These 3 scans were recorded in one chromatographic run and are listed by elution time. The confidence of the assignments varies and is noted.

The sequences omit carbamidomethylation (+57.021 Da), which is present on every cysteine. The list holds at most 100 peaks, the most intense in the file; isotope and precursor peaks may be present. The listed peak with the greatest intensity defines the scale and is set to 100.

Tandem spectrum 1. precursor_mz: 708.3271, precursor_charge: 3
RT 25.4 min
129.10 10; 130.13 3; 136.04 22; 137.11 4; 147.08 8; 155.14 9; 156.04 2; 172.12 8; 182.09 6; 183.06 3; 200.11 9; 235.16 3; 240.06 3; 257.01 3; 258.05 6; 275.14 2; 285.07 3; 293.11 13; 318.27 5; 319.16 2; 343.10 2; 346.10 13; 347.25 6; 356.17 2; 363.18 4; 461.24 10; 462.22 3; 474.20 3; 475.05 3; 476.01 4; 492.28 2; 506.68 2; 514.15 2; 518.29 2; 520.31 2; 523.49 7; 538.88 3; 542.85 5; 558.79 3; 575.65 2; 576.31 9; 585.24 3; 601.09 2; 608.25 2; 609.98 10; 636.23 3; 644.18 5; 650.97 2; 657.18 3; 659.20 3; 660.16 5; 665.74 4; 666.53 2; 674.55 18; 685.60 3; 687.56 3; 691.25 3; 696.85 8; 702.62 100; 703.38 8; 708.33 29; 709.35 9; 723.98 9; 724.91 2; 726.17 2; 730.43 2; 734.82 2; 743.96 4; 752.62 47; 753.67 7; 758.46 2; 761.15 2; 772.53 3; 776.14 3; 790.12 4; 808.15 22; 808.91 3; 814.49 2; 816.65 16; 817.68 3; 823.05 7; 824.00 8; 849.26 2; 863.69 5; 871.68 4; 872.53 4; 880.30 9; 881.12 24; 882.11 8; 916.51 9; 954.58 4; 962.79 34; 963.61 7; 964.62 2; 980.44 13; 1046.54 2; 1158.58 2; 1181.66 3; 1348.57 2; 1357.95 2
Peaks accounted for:
ion	m/z
y1 +K	147.08
y2 +Q	275.14
y4 +DA	461.24
y5 +N(deam)	576.31
y9	1046.54
y11++ +TA	609.98
y12++ +E	674.55
y13++ +V	723.98
y14++ +G	752.62
y15++ +Q	816.65
y16++ +E	881.12
y17++ +Y	962.79
b2 +QA	200.11
b3 +Y	363.18
b4 +E	492.28
y1-H2O	129.10
b4-H2O	474.20
a2	172.12
b3-NH3 or y3	346.10
prec-H2O+++	702.62
immonium Y	136.04
y4 isotope	462.22
Ranked matches:
1. QAYEQGVETARENAN(deam)DAQK [medium]
2. QAYEQGVETAREN(deam)ANDAQK [very low]
3. QAYEQGVETARENANDAQ(deam)K [very low]
The site of the modification is ambiguous.
Protein: Granule-associated protein (gap, A0A1S1P557)

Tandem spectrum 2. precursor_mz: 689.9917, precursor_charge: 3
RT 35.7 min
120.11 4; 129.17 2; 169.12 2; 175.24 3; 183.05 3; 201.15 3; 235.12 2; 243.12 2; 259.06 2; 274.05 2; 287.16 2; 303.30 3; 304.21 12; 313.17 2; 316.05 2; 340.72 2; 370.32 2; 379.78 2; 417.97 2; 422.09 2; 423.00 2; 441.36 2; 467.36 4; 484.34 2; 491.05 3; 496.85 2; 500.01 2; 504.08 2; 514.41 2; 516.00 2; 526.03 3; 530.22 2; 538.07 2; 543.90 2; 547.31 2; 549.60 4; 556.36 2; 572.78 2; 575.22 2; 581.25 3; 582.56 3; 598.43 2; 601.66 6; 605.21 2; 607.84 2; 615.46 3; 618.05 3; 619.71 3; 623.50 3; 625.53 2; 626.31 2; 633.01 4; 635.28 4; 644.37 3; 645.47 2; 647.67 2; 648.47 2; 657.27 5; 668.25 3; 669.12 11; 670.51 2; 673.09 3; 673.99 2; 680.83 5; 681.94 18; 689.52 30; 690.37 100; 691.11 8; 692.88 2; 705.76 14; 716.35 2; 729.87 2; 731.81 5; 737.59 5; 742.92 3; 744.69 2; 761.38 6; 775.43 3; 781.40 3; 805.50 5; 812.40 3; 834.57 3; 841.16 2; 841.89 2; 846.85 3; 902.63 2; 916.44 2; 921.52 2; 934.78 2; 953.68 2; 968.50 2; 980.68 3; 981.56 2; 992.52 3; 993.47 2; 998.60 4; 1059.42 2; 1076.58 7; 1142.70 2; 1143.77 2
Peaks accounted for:
ion	m/z
y1 +R	175.24
y2 +E	304.21
y5 +ATA	547.31
y6 +P	644.37
y7 +H	781.40
y9 +AT	953.68
y13++	705.76
y15++ +AE	805.50
y16++ +A	841.16
y20++	998.60
b2 +AG	129.17
b3 +N	243.12
b18++	846.85
Ranked matches:
1. AGNGSAAEPDMLATHPATAER with an M+1 precursor [high]
Calculated monoisotopic mass: 2065.9487 Da
Explained intensity: 13%
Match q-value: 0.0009

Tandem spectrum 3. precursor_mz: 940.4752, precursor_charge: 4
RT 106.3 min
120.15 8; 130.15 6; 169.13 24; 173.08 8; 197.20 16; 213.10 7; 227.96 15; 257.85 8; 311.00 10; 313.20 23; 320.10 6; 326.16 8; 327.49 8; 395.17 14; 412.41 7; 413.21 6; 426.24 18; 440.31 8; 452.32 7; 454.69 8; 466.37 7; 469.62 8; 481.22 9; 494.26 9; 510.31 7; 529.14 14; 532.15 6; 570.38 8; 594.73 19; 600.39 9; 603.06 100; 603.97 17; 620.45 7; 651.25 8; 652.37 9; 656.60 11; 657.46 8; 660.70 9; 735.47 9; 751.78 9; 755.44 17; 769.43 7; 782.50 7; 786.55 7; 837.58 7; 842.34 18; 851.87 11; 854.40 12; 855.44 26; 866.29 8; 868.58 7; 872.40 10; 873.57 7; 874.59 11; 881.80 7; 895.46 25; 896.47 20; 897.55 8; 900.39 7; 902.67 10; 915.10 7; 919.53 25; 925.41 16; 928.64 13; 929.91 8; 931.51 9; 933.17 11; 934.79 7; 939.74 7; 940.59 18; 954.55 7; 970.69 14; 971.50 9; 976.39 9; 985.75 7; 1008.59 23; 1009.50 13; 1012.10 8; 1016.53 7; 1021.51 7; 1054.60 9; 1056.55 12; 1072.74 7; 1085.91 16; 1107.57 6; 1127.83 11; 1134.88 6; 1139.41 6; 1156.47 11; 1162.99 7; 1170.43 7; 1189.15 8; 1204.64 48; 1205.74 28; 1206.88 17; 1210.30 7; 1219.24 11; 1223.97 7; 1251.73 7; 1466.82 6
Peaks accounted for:
ion	m/z
y4	494.26
y8	895.46
y9 +L	1008.59
y10 +V	1107.57
y11 +P	1204.64
y11++	603.06
y12++ +V	652.37
y22++	1223.97
b8	872.40
y1-NH3	130.15
b3-H2O	313.20
b4-H2O	426.24
b7-H2O	755.44
b8-H2O	854.40
b8-NH3	855.44
b9-NH3	954.55
b22-H2O++	1219.24
a10	1056.55
immonium F	120.15
b8 isotope	873.57
y9 isotope	1009.50
y11 isotope	1205.74
Ranked matches:
1. ESNLDDVVVIN(deam)LASTERWPDLSVPVLNSAEAFEK with an M+1 precursor [medium]

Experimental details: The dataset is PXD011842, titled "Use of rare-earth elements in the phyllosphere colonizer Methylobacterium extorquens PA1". The sample originates from Methylorubrum extorquens PA1. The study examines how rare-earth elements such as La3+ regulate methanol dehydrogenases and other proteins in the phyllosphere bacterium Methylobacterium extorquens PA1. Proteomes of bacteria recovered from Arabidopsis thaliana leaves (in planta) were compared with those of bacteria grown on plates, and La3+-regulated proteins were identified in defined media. Digested with trypsin. Acquisition: HCD on Orbitrap Fusion. Low-resolution MS/MS; allow 0.5 m/z on fragment masses.